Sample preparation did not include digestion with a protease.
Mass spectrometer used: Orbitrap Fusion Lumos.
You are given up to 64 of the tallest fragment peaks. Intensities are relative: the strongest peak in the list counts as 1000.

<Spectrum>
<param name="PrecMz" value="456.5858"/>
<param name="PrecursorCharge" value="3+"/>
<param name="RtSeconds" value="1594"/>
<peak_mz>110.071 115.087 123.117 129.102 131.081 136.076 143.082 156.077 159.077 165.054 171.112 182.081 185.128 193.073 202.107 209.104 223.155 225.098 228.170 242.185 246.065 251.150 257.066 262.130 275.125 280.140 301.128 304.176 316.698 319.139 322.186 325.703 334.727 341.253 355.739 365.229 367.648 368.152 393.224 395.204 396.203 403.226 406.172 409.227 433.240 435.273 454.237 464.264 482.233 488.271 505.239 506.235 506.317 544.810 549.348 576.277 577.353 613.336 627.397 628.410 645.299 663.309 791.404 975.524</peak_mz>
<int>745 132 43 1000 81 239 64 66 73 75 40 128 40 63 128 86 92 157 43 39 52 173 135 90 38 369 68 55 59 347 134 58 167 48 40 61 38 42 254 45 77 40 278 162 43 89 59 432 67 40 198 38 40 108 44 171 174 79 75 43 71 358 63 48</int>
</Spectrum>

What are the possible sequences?
AAHLALKSAVSHY - secure

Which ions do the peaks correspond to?
182.081: y1 +Y | 319.139: y2 +H | 406.172: y3 +S | 505.239: y4 +V | 576.277: y5 +A | 663.309: y6 +S | 791.404: y7 +K | 396.203: y7^2 | 975.524: y9 +AL | 488.271: y9^2 | 544.810: y10^2 +L | 613.336: y11^2 +H | 409.227: y11^3 | 143.082: b2 +AA | 280.140: b3 +H | 393.224: b4 +L | 464.264: b5 +A | 301.128: y2-H2O | 645.299: y6-H2O | 262.130: b3-H2O | 115.087: a2 | 365.229: a4 | 131.081: SA-CO internal | 159.077: SA internal | 171.112: AV internal | 185.128: LA internal | 209.104: AH internal | 223.155: HL-CO internal | 225.098: SH internal | 242.185: LK internal | 251.150: HL internal | 322.186: AHL internal | 395.204: AVSH internal | 435.273: HLAL internal | 110.071: imm H | 136.076: imm Y